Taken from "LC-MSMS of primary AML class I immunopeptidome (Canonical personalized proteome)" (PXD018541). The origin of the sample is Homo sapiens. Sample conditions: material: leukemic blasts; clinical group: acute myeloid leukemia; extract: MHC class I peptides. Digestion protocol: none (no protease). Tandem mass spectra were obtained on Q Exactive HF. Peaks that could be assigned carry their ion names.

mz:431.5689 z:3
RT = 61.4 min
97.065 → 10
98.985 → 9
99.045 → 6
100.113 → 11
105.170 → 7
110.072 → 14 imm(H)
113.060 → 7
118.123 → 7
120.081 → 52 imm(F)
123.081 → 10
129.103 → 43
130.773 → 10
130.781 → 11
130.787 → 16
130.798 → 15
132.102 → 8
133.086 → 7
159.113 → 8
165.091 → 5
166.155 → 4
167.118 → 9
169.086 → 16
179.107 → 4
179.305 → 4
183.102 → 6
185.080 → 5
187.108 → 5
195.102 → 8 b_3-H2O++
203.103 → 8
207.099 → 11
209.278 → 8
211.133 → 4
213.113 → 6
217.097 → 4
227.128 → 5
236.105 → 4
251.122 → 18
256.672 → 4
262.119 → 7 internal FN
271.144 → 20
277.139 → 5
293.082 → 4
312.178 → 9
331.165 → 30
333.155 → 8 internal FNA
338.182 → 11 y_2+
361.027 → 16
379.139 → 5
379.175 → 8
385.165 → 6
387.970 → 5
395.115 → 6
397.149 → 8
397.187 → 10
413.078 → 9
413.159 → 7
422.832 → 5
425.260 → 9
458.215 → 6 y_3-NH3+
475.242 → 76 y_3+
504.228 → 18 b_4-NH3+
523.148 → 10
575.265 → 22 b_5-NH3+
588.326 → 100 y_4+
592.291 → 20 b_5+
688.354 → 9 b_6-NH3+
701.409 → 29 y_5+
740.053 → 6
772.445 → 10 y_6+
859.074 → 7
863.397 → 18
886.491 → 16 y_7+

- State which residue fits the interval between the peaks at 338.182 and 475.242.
  The observed gap, 137.060, agrees with the residue mass of histidine (H), 137.059.

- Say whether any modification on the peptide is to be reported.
  The answer is no.

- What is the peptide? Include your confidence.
  KMFNALIHRY
Confidence: 99%

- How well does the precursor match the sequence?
  By calculation the m/z is 431.5693, which means an error of -0.8 ppm.

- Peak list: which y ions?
  y2, y3, y4, y5, y6 and y7.